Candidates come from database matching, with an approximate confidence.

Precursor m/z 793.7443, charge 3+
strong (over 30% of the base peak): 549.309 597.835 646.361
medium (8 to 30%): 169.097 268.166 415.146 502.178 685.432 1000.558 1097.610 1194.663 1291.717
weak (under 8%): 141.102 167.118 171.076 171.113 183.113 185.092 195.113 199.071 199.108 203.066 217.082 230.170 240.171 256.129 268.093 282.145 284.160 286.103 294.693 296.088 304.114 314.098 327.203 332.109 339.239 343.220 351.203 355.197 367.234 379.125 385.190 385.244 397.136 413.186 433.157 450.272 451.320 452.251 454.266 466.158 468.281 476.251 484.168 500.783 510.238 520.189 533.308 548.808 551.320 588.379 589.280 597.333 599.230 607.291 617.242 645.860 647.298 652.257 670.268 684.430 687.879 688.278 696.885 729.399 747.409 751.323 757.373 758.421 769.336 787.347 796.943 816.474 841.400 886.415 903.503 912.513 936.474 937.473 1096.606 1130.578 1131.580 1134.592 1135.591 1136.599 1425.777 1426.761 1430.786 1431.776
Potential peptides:
#1 [Acetyl]-SSDTSPAVVTTPPPPSMPHK[TMTpro] (confidence 99%)
Modified residues: acetylation on the N-terminus and a TMTpro tag on K20
Formula: C98[13C]7H168N24[15N]2O34S
Mass error: -0.1 ppm
Backbone bonds with an ion: 18 of 19
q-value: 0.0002
Source protein: Gamma-adducin (Add3, Q9QYB5)
Location: 2-21
Species: Mus musculus
Order not fixed by the main ion series: S1-S2
Ion assignments:
ion	m/z
y9++	646.36
y7++	549.31
y8++	597.84
y7	1097.61
y3	685.43
b5-H2O	502.18
y8	1194.66
y9	1291.72
int PA	169.10
int PAV	268.17
b4-H2O	415.15
y6	1000.56
b7	688.28
y1	451.32
b4	433.16
int PAVV	367.23
b8	787.35
int PA-CO	141.10
b5	520.19
y10++	696.89
b3-H2O	314.10
y6++	500.78
int PP	195.11
y12++	796.94
int SPA	256.13
y3++	343.22
int SPAV	355.20
b7-H2O	670.27
b6-H2O	599.23
b3	332.11
y2	588.38
b2-H2O	199.07
int SP	185.09
int PPSM	413.19
int PP-CO	167.12
int AV	171.11
y5	903.50
y5++	452.25
y11++	747.41
int SD	203.07
int PPS	282.15
y4	816.47
y2++	294.69
int PPPPSM	607.29
b9	886.42
a3	304.11
int PPPSM	510.24
y10-H2O++	687.88
b8-H2O	769.34
int TP	199.11
b2	217.08
int PAVVT	468.28
b6	617.24
int PPPPS	476.25
int PPSMPH	647.30

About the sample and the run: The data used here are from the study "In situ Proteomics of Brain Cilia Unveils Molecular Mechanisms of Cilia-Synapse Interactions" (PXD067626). Origin (species): Mus musculus. Proteins were cut into peptides with trypsin. Fragmentation type: HCD.